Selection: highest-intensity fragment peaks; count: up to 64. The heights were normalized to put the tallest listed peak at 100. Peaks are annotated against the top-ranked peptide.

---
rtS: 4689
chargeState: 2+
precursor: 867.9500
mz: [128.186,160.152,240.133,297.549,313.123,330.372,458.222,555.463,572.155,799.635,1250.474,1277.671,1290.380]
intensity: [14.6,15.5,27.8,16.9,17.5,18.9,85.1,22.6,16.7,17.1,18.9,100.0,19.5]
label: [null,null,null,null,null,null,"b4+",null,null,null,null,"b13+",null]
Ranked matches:
1. QISEPLAAADIPAYYI (doubtful, 25%)
2. anything else (leaning, 75%)
Observed mass: 1733.885 Da

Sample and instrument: Dissociation method: HCD.